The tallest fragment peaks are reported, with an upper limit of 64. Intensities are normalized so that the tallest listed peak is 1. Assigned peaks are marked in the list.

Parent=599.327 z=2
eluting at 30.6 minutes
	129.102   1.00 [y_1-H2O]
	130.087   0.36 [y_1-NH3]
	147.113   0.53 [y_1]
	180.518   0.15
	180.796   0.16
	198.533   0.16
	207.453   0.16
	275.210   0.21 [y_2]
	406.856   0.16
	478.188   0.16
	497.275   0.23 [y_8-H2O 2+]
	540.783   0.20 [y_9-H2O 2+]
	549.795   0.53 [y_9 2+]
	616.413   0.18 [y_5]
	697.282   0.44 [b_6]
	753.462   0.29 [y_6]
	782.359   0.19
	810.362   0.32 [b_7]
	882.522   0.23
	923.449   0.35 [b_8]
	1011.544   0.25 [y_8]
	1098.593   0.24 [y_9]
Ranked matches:
- VSEEHDILKK (firm)
Modified residues: none; Chemical formula: C52H88N14O18; Theoretical neutral mass: 1196.6401 Da; Matched intensity: 79%; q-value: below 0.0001; Protein match: Hematopoietic lineage cell-specific protein (Hcls1, P49710); Position in protein: 61-70; Neutral mass: 1196.639 Da; Order not shown by the fragments: none

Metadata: organism=Mus musculus. Enzyme used for proteolysis: trypsin. Peptides were fragmented with HCD and the spectra were recorded on Orbitrap Exploris 480.